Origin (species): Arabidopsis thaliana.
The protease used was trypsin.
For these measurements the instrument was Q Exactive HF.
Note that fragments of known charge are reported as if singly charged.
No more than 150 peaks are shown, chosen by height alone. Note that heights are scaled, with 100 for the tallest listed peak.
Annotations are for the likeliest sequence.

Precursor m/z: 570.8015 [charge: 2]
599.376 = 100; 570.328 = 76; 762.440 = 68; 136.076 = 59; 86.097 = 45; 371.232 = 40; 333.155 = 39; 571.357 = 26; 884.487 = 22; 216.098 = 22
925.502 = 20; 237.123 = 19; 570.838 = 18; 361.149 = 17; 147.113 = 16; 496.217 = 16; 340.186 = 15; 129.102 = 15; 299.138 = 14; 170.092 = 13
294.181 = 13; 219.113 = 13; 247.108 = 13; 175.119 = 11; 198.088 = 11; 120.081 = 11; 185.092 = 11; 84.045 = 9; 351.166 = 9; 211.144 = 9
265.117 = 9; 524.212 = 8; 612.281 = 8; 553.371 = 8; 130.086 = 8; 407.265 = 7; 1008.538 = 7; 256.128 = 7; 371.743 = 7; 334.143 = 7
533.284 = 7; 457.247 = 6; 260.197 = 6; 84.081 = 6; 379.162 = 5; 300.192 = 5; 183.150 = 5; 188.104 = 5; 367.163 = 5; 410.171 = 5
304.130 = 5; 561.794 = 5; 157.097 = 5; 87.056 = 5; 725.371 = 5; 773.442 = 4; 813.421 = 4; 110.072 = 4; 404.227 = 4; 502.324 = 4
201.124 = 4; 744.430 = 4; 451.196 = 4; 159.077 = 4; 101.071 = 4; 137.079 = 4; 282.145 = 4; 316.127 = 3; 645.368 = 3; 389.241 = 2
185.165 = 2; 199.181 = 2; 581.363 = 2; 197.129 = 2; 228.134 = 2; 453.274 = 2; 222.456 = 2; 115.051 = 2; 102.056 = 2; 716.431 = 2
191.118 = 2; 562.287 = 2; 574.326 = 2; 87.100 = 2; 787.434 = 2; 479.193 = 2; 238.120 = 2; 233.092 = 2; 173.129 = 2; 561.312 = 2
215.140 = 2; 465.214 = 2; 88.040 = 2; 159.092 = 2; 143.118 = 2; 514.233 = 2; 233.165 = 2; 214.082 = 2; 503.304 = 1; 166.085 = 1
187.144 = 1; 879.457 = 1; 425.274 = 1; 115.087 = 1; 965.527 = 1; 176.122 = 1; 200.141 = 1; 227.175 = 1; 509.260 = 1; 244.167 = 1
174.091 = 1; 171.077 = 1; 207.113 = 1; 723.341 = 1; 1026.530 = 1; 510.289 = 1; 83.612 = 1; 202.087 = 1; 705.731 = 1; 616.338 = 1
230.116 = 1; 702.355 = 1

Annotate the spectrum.
y1 +K	147.11
y2 +I	260.20
y3 +T[Formyl]	389.24
y4 +I	502.32
y5 +P	599.38
y5++	300.19
y6 +Y	762.44
y7 +Y	925.50
b2 +GG	115.05
b3 +T	216.10
b4 +Y	379.16
y1-H2O	129.10
y1-NH3	130.09
y3-H2O	371.23
y5-H2O	581.36
y6-H2O	744.43
y8-H2O	1008.54
y9-H2O++	533.28
b3-H2O	198.09
b4-H2O	361.15
b5-H2O	524.21
a2	87.06
a3	188.10
a4	351.17
parent-H2O++	561.79
parent-NH3++	562.29
int. GT	159.08
int. PI-CO	183.15
int. PI	211.14
int. TY-CO	237.12
int. TY-H2O	247.11
int. TY	265.12
int. PIT[Formyl]	340.19
int. PIT[Formyl]I	453.27
Imm-K-NH3	84.08
Imm-L/I	86.10
Imm-Y	136.08
Imm-L/I iso1	87.10
Imm-Y iso1	137.08

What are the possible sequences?
GGTYYPIT[Formyl]IK
Est. probability: 0.90
Alternative assignments: none found

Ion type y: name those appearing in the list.
y1, y2, y3, y4, y5, y6 and y7.

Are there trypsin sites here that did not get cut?
No, none.